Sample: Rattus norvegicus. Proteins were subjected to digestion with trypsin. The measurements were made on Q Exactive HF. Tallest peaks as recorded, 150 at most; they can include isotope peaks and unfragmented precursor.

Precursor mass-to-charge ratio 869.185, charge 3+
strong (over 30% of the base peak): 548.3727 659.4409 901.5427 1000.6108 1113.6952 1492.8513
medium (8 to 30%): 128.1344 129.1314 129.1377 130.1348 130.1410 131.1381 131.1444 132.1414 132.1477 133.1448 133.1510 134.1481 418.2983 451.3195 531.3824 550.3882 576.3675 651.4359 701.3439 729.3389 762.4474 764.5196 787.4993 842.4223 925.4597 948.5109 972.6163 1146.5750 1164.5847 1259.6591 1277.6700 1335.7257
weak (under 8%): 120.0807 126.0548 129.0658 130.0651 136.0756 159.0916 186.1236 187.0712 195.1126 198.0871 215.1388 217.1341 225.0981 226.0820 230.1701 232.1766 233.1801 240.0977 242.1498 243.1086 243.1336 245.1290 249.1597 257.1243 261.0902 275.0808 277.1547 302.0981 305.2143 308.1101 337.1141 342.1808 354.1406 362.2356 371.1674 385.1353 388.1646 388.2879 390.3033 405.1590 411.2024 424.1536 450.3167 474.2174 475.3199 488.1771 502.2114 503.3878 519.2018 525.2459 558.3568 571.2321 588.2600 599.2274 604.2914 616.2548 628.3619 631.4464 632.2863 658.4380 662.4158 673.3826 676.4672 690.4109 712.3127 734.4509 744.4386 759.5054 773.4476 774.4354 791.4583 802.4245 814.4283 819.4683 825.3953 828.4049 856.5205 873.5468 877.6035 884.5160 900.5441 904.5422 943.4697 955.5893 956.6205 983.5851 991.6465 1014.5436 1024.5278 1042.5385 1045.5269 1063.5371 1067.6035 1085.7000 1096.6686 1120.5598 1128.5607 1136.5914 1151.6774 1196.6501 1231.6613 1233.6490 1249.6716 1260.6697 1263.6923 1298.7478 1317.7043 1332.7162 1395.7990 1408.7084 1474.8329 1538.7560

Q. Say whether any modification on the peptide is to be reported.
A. Reportable modification: yes; a TMTpro tag on the N-terminus, carbamidomethylation on C11 and a TMTpro tag on K17.

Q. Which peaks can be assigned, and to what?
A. 451.32 = y1 | 550.39 = y2 | 651.44 = y3 | 764.52 = y4 | 877.60 = y5 | 991.65 = y6 | 1151.68 = y7 | 1298.75 = y8 | 1395.80 = y9 | 1492.85 = y10 | 418.30 = b1 | 531.38 = b2 | 659.44 = b3 | 787.50 = b4 | 901.54 = b5 | 1000.61 = b6 | 1113.70 = b7 | 1474.83 = y10-H2O | 884.52 = b5-NH3 | 983.59 = b6-NH3 | 1096.67 = b7-NH3 | 390.30 = a1 | 503.39 = a2 | 631.45 = a3 | 759.51 = a4 | 873.55 = a5 | 972.62 = a6 | 1085.70 = a7 | 195.11 = int(PP) | 215.14 = int(LT) | 217.13 = int(PF-CO) | 242.15 = int(IQ) | 243.11 = int(QN) | 245.13 = int(PF) | 257.12 = int(QQ) | 275.08 = int(C(+57.02)N) | 342.18 = int(PPF) | 371.17 = int(QQN) | 388.16 = int(C(+57.02)NL) | 405.16 = int(PFC(+57.02)) | 502.21 = int(PPFC(+57.02)) | 519.20 = int(PFC(+57.02)N) | 616.25 = int(PPFC(+57.02)N) | 632.29 = int(PFC(+57.02)NL) | 729.34 = int(PPFC(+57.02)NL) | 120.08 = imm. F | 305.21 = whole tag | 128.13 = reporter | 129.13 = reporter | 129.14 = reporter | 130.13 = reporter | 130.14 = reporter | 131.14 = reporter | 131.14 = reporter | 132.14 = reporter | 132.15 = reporter | 133.14 = reporter | 133.15 = reporter | 134.15 = reporter

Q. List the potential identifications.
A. (+304.21)-LIQQNVIPPFC(+57.02)NLLTVK(+304.21) [99%]

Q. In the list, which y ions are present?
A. y1, y2, y3, y4, y5, y6, y7, y8, y9 and y10.

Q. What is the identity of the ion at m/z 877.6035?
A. That peak, m/z 877.6035, is y5: the last 5 residues (LLTVK), charge 1+.